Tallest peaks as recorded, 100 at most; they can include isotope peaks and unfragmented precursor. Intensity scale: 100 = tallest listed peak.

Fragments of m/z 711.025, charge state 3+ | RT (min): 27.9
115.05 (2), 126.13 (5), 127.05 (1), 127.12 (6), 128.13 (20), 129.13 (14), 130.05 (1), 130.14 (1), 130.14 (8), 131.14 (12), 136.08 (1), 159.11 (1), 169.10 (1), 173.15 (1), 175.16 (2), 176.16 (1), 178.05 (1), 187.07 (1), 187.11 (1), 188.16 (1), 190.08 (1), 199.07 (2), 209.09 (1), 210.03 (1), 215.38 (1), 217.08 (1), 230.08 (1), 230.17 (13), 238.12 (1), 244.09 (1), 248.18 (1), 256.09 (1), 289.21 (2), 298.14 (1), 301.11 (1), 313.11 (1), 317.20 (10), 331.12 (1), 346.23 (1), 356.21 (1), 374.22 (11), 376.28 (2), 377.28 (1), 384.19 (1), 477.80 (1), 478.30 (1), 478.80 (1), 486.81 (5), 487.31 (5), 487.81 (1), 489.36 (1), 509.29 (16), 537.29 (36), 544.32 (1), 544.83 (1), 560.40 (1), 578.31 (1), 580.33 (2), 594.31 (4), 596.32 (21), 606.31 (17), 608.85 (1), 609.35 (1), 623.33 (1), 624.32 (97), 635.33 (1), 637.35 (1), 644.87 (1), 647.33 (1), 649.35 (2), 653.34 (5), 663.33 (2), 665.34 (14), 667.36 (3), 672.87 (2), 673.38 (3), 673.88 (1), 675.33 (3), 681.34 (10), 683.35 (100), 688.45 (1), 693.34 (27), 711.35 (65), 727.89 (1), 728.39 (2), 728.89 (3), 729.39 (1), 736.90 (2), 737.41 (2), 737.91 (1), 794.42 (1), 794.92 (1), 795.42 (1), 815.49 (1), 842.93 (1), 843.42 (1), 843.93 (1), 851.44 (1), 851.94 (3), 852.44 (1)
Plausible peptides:
- GGESVNDQGAEDQRQALK[TMT6plex] [90%]
Modifications: a TMT 6/10/11-plex tag on K18
Molecular formula: C83[13C]4H144N27[15N]O34
Calculated monoisotopic mass: 2130.0504 Da
Intensity explained: 20%
Bond coverage: 14 of 17
Measured neutral mass: 2130.053 Da
Fragment ions: 115.05 is b2, 126.13 is reporter ion, 127.12 is reporter ion, 128.13 is reporter ion, 129.13 is reporter ion, 130.14 is reporter ion, 130.14 is reporter ion, 131.14 is reporter ion, 230.17 is whole tag, 244.09 is b3, 313.11 is b4-H2O, 331.12 is b4, 376.28 is y1, 377.28 is y1 M+1, 478.30 is y6-NH3²⁺, 478.80 is y6-NH3²⁺ M+1, 486.81 is y6²⁺, 487.31 is y6²⁺ M+1, 487.81 is y6²⁺ M+2, 489.36 is y2, 544.32 is y7²⁺, 544.83 is y7²⁺ M+1, 560.40 is y3, 608.85 is y8²⁺, 609.35 is y8²⁺ M+1, 672.87 is y10²⁺, 688.45 is y4, 727.89 is y11-H2O²⁺, 728.39 is y11-NH3²⁺, 728.89 is y11-NH3²⁺ M+1, 729.39 is y11-NH3²⁺ M+2, 736.90 is y11²⁺, 737.41 is y11²⁺ M+1, 737.91 is y11²⁺ M+2, 794.42 is y12²⁺, 794.92 is y12²⁺ M+1, 795.42 is y12²⁺ M+2, 842.93 is y13-NH3²⁺, 843.42 is y13-NH3²⁺ M+1, 843.93 is y13-NH3²⁺ M+2, 851.44 is y13²⁺

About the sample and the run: Protease used: trypsin.